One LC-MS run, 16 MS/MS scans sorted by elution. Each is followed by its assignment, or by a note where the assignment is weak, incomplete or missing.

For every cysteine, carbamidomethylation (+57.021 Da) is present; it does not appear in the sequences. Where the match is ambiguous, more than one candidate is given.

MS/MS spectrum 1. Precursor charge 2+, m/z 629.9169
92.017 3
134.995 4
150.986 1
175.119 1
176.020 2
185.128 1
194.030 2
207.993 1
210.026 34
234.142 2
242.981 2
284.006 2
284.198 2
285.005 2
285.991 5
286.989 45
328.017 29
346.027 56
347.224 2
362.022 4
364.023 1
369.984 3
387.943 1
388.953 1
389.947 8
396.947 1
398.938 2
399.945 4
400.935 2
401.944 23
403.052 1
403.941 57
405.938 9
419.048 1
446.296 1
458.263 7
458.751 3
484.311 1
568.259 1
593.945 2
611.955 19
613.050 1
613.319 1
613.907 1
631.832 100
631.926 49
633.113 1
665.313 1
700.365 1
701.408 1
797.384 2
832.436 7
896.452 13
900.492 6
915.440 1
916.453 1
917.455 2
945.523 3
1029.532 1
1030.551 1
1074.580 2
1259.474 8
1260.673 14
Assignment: no peptide assigned

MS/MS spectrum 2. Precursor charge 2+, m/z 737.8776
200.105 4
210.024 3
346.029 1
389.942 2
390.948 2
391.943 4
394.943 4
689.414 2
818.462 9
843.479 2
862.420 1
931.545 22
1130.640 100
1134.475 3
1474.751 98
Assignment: NRQTIGVGAGQMSR
How sure: 60%
Could also be: none
Peak assignments:
y9	862.420
parent	1474.751

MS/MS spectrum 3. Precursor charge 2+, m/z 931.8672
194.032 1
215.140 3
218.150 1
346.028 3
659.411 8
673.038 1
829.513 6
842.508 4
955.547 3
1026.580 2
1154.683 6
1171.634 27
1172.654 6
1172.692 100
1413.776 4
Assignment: none found

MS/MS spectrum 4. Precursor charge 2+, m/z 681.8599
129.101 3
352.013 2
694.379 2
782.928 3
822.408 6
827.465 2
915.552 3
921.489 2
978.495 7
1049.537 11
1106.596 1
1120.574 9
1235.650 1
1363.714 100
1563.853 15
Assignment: no peptide assigned

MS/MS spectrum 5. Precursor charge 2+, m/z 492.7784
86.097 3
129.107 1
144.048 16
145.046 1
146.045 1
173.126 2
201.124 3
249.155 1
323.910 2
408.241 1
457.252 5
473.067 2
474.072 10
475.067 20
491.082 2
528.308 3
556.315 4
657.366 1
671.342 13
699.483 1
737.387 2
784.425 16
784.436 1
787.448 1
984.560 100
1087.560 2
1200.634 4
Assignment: SLIDVPNAR
How sure: 85%
Could also be: none
Formula: C42H73N13O14; Mass error: +2.3 ppm; Matched intensity: 15%; Order not fixed by the main ion series: S1-L2, P6-R9
Peak assignments:
immonium L/I	86.097
a2	173.126
b2	201.124
y4	457.252
b5	528.308
y5	556.315
y6	671.342
y7	784.436

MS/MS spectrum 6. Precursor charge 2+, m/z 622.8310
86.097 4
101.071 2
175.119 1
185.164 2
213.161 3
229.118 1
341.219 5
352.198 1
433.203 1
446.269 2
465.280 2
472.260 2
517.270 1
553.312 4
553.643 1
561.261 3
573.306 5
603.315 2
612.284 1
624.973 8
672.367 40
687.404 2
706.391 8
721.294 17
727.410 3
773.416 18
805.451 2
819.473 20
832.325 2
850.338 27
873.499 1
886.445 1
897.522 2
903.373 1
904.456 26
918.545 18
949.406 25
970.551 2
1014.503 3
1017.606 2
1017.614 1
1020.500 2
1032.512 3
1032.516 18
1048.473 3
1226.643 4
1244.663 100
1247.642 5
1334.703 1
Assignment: LVQMTPEGLTR
How sure: 90%
Could also be: none
Formula: C53H93N15O17S; Mass error: -9.6 ppm; Matched intensity: 56%; Order not fixed by the main ion series: L1-V2, P6-E7, G8-T10
Peak assignments:
immonium L/I	86.097
immonium Q	101.071
y1	175.119
a2	185.164
b2	213.161
b3	341.219
y4	446.269
b4	472.260
b5	573.306
y6	672.367
y7	773.416
y8-18	886.445
y8	904.456
y9-18	1014.503
y9	1032.516
parent	1244.663
Likely co-fragmented peptide: ITHLPSGIVVECQEER (3+), giving b3 352.198, y3 433.203, b4 465.280, y4 561.261, b7 706.391, y5 721.294, b8 819.473, y6 850.338, b9 918.545, y7 949.406, b10 1017.614, y8 1048.473

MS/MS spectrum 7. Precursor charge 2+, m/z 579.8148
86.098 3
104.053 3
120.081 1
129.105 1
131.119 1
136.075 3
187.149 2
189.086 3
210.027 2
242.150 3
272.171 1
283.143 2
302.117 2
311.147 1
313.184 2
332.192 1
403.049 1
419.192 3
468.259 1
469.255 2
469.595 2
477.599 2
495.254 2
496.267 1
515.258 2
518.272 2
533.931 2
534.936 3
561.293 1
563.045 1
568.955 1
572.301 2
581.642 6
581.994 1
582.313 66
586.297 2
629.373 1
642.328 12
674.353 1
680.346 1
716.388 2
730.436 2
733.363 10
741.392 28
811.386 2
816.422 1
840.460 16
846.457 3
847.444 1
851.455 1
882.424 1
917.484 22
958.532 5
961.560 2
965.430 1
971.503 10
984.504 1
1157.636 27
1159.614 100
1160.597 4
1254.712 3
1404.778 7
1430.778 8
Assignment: IQALFANEPR
How sure: 99%
Could also be: none
Formula: C52H83N15O15; Mass error: -3.7 ppm; Matched intensity: 19%; Order not fixed by the main ion series: I1-Q2, N7-E8
Peak assignments:
immonium L/I	86.098
immonium F	120.081
b2	242.150
y2	272.171
b3	313.184
y4	515.258
y5	586.297
y6	733.363
b7-17	741.392
y7	846.457
y8	917.484
b9	984.504

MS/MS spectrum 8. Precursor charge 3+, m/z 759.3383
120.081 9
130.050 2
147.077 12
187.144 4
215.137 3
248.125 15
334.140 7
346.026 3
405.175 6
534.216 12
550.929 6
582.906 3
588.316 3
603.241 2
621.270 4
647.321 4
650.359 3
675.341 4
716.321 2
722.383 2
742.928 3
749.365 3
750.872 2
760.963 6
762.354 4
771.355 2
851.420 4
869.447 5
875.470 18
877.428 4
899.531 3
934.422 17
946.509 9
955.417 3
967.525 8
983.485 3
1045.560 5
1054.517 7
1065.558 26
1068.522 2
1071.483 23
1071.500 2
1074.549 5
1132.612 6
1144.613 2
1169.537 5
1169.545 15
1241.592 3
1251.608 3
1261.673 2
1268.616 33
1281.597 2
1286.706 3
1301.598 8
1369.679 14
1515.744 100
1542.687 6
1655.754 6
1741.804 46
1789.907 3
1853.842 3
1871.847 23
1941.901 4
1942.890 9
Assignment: no reliable match

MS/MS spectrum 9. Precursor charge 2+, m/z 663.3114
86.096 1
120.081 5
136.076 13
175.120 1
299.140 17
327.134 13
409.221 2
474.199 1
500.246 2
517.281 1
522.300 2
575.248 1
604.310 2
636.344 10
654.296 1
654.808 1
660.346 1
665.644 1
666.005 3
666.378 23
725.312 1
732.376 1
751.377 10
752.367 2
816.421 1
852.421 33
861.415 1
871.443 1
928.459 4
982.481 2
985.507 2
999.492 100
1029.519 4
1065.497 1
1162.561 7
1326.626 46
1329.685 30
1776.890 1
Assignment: unidentified

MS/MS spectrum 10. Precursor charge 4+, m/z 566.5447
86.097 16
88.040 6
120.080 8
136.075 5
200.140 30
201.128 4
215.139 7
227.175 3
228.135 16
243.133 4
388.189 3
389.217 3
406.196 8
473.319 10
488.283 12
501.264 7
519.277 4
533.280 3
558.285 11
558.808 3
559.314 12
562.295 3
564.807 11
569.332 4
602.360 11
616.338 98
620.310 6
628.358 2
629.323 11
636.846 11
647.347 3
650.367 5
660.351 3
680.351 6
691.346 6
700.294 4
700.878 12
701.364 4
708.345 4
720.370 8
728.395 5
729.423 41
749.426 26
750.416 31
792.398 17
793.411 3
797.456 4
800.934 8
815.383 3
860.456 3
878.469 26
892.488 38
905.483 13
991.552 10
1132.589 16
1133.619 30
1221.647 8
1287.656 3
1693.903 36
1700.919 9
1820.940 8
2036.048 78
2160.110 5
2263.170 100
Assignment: NLSQDDKLQTELEFEGKLR
How sure: 90%
Could also be: none
Formula: C97H159N27O35; Mass error: +0.2 ppm; Matched intensity: 29%; Order not fixed by the main ion series: N1-L2, S3-Q4, D5-Q9, T10-E11, G16-R19
Peak assignments:
immonium L/I	86.097
immonium D	88.040
immonium F	120.080
a2	200.140
b2	228.135
y4	473.319
parent-17(4+)	562.295
y5	602.360
y6	749.426
y7-18	860.456
y7	878.469
y8	991.552
y10	1221.647
y15	1820.940
y17	2036.048

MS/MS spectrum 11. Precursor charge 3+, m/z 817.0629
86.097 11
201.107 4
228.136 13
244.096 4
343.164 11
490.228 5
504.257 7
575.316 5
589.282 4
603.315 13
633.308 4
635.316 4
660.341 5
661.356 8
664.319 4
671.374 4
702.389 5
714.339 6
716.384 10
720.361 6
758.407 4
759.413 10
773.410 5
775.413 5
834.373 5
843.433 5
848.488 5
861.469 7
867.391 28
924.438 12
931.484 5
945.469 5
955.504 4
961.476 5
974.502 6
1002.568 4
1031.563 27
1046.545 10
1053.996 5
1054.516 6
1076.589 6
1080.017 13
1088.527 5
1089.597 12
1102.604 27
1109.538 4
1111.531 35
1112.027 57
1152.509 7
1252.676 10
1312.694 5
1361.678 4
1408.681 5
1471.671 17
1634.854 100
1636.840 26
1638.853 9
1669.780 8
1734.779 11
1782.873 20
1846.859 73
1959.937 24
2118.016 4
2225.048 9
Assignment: VQDFILFDYRPGM(ox)MGTTSQAR
How sure: 75%
Could also be: VQDFILFDYRPGMM(ox)GTTSQAR [15%]
Positional isomers that this scan does not fully resolve.
Peak assignments (top candidate):
immonium L/I	86.097
b2	228.136
b3	343.164
b4	490.228
a5	575.316
b5	603.315
b6	716.384
y7	720.361
y8-17	834.373
y15(2+)	867.391
b8-17	961.476
y18(2+)	1053.996
y19(2+)	1111.531
y19(2+)+i	1112.027
y11	1152.509
y13	1471.671
y15-64	1669.780
y16	1846.859
y17	1959.937

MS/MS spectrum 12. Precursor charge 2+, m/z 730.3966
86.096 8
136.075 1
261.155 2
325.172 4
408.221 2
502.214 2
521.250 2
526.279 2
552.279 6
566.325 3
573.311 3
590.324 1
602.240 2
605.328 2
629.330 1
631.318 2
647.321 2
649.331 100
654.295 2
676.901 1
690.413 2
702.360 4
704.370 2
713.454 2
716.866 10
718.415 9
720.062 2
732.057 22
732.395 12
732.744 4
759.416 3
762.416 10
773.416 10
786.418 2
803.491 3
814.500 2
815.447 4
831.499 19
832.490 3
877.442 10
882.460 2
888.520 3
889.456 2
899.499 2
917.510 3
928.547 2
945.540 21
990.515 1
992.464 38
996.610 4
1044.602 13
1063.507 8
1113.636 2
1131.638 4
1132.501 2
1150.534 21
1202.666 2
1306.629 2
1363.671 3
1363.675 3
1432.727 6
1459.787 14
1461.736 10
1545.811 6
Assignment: no confident match

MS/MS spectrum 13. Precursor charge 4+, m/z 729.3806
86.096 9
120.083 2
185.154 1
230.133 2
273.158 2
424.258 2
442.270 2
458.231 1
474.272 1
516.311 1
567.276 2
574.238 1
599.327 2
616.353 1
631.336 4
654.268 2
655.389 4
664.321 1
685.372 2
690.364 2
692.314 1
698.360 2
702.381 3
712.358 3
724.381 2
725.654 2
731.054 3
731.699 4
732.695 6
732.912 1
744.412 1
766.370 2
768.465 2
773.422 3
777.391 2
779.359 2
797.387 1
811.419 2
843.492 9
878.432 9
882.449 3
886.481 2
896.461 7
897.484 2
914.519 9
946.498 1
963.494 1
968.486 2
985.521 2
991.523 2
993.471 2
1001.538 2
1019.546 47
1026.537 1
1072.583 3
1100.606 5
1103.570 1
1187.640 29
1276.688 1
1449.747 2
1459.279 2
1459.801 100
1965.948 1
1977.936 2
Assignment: no peptide assigned

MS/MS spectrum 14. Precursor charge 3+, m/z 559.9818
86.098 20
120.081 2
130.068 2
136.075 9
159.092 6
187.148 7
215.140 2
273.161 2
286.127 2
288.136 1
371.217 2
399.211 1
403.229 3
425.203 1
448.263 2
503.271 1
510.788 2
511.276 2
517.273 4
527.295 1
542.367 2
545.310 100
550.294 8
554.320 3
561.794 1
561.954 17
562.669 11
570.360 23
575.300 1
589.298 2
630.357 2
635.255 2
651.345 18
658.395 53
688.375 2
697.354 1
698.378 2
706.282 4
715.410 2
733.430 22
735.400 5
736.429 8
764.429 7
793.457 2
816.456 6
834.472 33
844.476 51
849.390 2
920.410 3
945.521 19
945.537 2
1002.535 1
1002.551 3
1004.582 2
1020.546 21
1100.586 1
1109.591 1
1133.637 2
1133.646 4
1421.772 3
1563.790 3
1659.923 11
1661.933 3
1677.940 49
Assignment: KLASGLYTWLPMGLK
How sure: 90%
Could also be: none
Formula: C80H128N18O19S; Mass error: -5.2 ppm; Matched intensity: 72%; Order not fixed by the main ion series: K1-L6, M12-K15
Peak assignments:
immonium L/I	86.098
immonium Y	136.075
immonium W	159.092
y5(2+)	273.161
int TW	288.136
y4	448.263
b9(2+)	510.788
a6	542.367
y5	545.310
b6	570.360
y6	658.395
b7-18	715.410
b7	733.430
b8-18	816.456
b8	834.472
y7	844.476
y8	945.521
b9-18	1002.535
b9	1020.546
b10	1133.637
parent	1677.940

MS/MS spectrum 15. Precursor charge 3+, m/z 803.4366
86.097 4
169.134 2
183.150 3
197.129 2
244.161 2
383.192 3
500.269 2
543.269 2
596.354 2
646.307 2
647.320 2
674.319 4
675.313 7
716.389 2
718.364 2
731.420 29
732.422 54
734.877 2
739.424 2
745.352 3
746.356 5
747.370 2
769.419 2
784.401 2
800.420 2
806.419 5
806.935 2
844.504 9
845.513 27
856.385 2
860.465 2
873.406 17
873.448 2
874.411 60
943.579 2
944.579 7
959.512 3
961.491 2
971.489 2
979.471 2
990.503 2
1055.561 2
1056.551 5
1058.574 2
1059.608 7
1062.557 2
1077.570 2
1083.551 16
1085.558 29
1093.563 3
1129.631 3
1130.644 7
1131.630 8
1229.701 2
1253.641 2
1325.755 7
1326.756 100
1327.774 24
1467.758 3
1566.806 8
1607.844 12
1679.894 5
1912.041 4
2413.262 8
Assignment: SRTEAEAQPLPVADVLPFLQAR
How sure: 90%
Could also be: none
Formula: C107H174N30O33; Mass error: +0.8 ppm; Matched intensity: 18%; Order not fixed by the main ion series: S1-E6, P9-L10, P11-V12, A13-D14, P17-F18, L19-R22
Peak assignments:
immonium L/I	86.097
b6	674.319
y6	731.420
b7	745.352
y7	844.504
b8-17	856.385
b8	873.406
y8	943.579
y18-17(2+)	959.512
b18(2+)	961.491
b10	1083.551
y10	1129.631
y12	1325.755

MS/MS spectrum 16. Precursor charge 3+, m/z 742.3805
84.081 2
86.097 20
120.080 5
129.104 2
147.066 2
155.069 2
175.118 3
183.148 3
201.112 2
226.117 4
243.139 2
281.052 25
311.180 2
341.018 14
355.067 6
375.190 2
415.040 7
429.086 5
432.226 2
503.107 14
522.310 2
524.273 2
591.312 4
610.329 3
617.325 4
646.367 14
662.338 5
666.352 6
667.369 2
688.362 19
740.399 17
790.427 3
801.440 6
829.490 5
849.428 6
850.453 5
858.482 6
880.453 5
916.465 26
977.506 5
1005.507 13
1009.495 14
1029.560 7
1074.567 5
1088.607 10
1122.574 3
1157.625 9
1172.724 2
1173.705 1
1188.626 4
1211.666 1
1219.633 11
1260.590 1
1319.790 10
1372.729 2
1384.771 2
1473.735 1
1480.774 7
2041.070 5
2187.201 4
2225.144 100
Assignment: no reliable match

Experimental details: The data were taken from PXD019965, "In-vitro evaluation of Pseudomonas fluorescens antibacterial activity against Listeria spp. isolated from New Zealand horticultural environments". The sample under study is from Pseudomonas fluorescens. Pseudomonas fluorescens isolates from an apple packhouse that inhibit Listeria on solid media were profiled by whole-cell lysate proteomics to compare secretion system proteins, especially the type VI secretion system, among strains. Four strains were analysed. Cultures grown 24 h in BHI broth, pelleted; whole-cell lysates urea-denatured, cysteines alkylated with iodoacetamide, trypsin digested; nanoLC-MS/MS on TripleTOF 6600 with information-dependent acquisition, ProteinPilot search against UniProt P. fluorescens. Experimental condition: material: cells; medium: BHI broth; time: 24 h growth; extract: whole-cell lysate, tryptic digest. The peptides come from proteins digested with trypsin. Which instrument? TripleTOF 6600.